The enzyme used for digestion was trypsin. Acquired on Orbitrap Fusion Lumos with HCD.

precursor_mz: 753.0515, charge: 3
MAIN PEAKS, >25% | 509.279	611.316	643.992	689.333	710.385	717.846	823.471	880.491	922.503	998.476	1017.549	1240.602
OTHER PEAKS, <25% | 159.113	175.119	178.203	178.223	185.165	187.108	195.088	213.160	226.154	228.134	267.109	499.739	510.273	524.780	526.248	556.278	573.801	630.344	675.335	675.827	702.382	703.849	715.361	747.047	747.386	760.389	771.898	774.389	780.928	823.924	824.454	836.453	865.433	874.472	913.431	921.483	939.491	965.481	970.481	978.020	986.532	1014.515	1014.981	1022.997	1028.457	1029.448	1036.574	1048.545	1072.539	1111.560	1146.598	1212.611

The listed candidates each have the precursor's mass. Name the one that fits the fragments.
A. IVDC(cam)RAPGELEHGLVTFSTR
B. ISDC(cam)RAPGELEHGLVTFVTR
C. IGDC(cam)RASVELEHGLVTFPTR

It's A: IVDC(cam)RAPGELEHGLVTFSTR. Matched b and y ions: 26 for A, 2 for B and 2 for C.

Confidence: 99%
What each peak is:
175.119,y1
185.165,a2
195.088,internal HG
213.160,b2
267.109,internal EH
499.739,b9²⁺
509.279,y9²⁺
510.273,y4
556.278,b10²⁺
573.801,y10²⁺
611.316,y5
630.344,y11²⁺
643.992,y17³⁺
689.333,b12²⁺
710.385,y6
715.361,b6
717.846,b13²⁺
747.047,prec-H2O³⁺
747.386,prec-NH3³⁺
771.898,y14²⁺
774.389,b14²⁺
823.471,y7
823.924,b15²⁺
865.433,b16-H2O²⁺
880.491,y8
965.481,y17²⁺
970.481,a9
998.476,b9
1017.549,y9
1022.997,y18²⁺
1072.539,y19²⁺
1111.560,b10
1146.598,y10
1212.611,a11
1240.602,b11